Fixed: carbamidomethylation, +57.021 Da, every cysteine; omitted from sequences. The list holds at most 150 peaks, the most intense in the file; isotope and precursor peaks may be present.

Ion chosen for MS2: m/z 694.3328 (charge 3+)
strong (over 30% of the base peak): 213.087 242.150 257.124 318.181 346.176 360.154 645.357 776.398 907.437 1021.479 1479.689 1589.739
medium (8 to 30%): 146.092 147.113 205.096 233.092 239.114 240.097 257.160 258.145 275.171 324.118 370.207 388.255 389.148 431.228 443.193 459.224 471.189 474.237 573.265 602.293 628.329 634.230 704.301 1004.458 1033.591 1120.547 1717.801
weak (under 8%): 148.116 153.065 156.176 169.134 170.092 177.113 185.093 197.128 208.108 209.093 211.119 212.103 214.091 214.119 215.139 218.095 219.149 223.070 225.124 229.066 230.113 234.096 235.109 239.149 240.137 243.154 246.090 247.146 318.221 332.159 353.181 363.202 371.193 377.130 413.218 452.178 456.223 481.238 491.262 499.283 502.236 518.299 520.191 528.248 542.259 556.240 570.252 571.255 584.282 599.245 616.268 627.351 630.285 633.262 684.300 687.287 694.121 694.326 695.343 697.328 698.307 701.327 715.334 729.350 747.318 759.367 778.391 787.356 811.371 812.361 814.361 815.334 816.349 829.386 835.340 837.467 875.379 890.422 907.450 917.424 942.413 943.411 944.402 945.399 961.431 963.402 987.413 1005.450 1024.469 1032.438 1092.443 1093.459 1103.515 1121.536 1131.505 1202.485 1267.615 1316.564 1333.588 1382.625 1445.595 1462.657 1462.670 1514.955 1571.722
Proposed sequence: [Formyl]-GFLQQPDFVNMMQEIQK 0.90
Modifications: formylation on the N-terminus
Calculated monoisotopic mass: 2079.9758 Da
Mass error: +0.4 ppm
Matched intensity: 72%
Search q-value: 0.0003
Precursor neutral mass: 2079.977 Da
Residues the ladder does not order: G1-F2, P6-D7, Q13-E14
Peak identities: y1+ = 147.113; y2+ = 275.171; y3+ = 388.255; y5+ = 645.357; y6+ = 776.398; y7+ = 907.437; y8+ = 1021.479; y9+ = 1120.547; y10+ = 1267.615; y12+ = 1479.689; b2+ = 233.092; b3+ = 346.176; b4+ = 474.237; b5+ = 602.293; y2-H2O+ = 257.160; y2-NH3+ = 258.145; y4-H2O+ = 499.283; y5-H2O+ = 627.351; y5-NH3+ = 628.329; y6-NH3+ = 759.367; y8-NH3+ = 1004.458; y8-H2O++ = 502.236; y9-NH3+ = 1103.515; y12-NH3+ = 1462.670; y13-H2O+ = 1589.739; y14-H2O+ = 1717.801; b4-H2O+ = 456.223; b5-H2O+ = 584.282; a2+ = 205.096; a3+ = 318.181; int PD-CO = 185.093; int PD = 213.087; int VN = 214.119; int NM-CO = 218.095; int LQ = 242.150; int NM = 246.090; int QQ = 257.124; int QEI-H2O = 353.181; int PDF = 360.154; int LQQ = 370.207; int QEI = 371.193; int NMM = 377.130; int MQE = 389.148; int PDFV = 459.224; int MMQE = 520.191; int PDFVN = 573.265; y1+ 13C = 148.116; int PD 13C = 214.091; b2+ 13C = 234.096; int LQ 13C = 243.154

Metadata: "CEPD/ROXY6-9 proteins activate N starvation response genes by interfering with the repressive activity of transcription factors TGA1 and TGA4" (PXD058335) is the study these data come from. This one is from Arabidopsis thaliana. Sample conditions: strain: Col-0; material: root; treatment: biotin 150 µM, 1 h; extract: streptavidin pull-down of biotinylated proteins. The protein sample was treated with trypsin for digestion. The data come from Q Exactive HF. Multiply charged fragments may be listed at their singly charged m/z, since the data were charge-deconvoluted.